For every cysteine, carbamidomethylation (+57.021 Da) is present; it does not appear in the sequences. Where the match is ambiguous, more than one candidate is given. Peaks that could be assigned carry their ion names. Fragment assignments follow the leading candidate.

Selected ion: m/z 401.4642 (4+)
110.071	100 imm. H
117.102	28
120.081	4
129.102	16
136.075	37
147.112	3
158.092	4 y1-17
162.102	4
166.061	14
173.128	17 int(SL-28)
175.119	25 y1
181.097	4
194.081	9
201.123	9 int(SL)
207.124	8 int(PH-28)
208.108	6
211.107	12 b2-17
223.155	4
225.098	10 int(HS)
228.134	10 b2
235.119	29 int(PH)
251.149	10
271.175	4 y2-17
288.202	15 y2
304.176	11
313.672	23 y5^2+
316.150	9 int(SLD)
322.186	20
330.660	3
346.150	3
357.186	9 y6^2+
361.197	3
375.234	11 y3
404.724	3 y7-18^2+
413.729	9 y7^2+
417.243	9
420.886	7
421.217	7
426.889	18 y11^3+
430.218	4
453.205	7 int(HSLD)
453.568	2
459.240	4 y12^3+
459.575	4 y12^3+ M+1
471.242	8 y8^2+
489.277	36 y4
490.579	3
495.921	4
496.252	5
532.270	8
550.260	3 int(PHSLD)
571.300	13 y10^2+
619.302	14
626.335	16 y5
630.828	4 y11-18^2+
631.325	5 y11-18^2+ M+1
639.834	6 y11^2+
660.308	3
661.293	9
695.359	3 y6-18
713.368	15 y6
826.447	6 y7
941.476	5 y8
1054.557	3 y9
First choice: VQPHSLDLSHNSLR (high)
Elemental formula: C68H111N23O22
Intensity explained: 64%
Bond coverage: 12 of 13
Protein match: Monocyte differentiation antigen CD14 (CD14, P08571)
Order not shown by the fragments: V1-Q2

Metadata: Biological source: Homo sapiens. Sample conditions: material: urine; clinical group: healthy; extract: protein fraction (ultrafiltration retentate, digested); fraction: fraction 7-9; method: LC-MS/MS, Q Exactive. Ions fragmented via HCD.